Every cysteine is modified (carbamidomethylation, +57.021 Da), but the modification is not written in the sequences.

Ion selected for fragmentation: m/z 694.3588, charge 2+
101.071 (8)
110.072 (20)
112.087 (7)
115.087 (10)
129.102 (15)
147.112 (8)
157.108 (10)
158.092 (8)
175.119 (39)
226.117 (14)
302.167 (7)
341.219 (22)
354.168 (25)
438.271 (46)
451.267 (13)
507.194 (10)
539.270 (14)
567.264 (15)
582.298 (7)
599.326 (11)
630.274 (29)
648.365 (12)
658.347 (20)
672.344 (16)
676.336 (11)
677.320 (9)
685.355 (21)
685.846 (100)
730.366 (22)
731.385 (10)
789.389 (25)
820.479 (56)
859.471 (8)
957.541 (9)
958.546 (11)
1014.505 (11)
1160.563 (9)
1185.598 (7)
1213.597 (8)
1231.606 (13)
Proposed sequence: RASTIEMPQQAR
How sure: 0.99
PTMs: none; Calculated monoisotopic mass: 1386.7038 Da; Error: -0.5 ppm; Explained intensity: 48%; Bonds covered: 6 of 11; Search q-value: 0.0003; Organism: Mus musculus; Measured neutral mass: 1386.703 Da; Order not shown by the fragments: S3-E6, P8-Q9, Q10-A11
Labelled peaks: 101.07 (Imm-Q), 112.09 (Imm-R-NH3), 157.11 (y1-H2O), 158.09 (y1-NH3), 175.12 (y1), 226.12 (internal PQ), 582.30 (y5-NH3), 599.33 (y5), 658.35 (b6), 685.36 (parent-H2O++), 685.85 (parent-NH3++), 730.37 (y6), 789.39 (b7), 1014.51 (b9), 1160.56 (y10), 1185.60 (a11), 1213.60 (b11), 1231.61 (y11)

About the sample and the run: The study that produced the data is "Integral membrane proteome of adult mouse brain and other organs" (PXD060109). The origin of the sample is Mus musculus. Sample details: genotype: wild type; material: heart; extract: integral membrane fraction (carbonate-extracted); time: adult. Protease for the digest: trypsin.